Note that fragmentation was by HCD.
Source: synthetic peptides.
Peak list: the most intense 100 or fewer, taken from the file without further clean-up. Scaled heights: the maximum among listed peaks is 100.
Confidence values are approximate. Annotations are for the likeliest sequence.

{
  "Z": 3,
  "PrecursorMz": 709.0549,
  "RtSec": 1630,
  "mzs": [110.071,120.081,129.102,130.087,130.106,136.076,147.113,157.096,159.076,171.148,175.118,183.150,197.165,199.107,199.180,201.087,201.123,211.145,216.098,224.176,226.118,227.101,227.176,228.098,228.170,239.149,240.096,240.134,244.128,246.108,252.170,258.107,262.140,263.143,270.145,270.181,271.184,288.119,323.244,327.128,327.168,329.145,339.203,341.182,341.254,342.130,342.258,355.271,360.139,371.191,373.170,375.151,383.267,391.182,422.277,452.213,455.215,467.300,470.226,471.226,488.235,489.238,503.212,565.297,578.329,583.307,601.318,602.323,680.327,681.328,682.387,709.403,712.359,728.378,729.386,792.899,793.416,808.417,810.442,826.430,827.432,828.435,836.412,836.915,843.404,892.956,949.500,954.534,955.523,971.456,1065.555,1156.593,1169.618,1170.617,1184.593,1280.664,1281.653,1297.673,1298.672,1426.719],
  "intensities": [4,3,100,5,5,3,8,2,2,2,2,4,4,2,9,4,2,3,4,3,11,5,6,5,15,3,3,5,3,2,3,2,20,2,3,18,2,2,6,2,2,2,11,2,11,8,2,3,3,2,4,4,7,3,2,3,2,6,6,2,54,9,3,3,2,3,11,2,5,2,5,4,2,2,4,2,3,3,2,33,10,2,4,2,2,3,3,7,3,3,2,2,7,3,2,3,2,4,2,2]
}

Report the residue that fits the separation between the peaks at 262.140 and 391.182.
The distance between the peaks is 129.042, which fits the residue mass of glutamate (E), 129.043.

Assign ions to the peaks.
147.11 -> y1, 262.14 -> y2, 391.18 -> y3, 488.24 -> y4, 601.32 -> y5, 826.43 -> y7, 954.53 -> y8, 1169.62 -> y10, 1297.67 -> y11, 1426.72 -> y12, 792.90 -> y14++, 836.41 -> y15++, 892.96 -> y16++, 949.50 -> y17++, 228.17 -> b2, 341.25 -> b3, 129.10 -> y1-H2O, 130.09 -> y1-NH3, 244.13 -> y2-H2O, 373.17 -> y3-H2O, 470.23 -> y4-H2O, 583.31 -> y5-H2O, 808.42 -> y7-H2O, 1065.56 -> y9-NH3, 211.15 -> b2-NH3, 323.24 -> b3-H2O, 159.08 -> internal SA, 199.11 -> internal PE-CO, 199.18 -> internal LL-CO, 201.09 -> internal AE, 201.12 -> internal LS, 216.10 -> internal QS, 226.12 -> internal PQ, 227.10 -> internal PE, 227.18 -> internal LL, 228.10 -> internal SSA-H2O, 240.10 -> internal EQ-H2O, 246.11 -> internal SSA, 258.11 -> internal EQ, 288.12 -> internal SAE, 329.15 -> internal AEQ, 339.20 -> internal PQL, 342.13 -> internal PED, 355.27 -> internal KLL, 375.15 -> internal SSAE, 455.22 -> internal LPED, 467.30 -> internal KPQL, 565.30 -> internal PQLPE, 680.33 -> internal PQLPED, 130.11 -> y1-H2O 13C, 263.14 -> y2 13C, 342.26 -> b3 13C, 471.23 -> y4-H2O 13C, 489.24 -> y4 13C, 602.32 -> y5 13C, 681.33 -> internal PQLPED 13C, 827.43 -> y7 13C, 828.44 -> y7 13C2, 836.92 -> y15++ 13C, 1170.62 -> y10 13C, 1298.67 -> y11 13C

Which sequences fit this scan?
VKLLSSAEQSQKPQLPEDK [99%]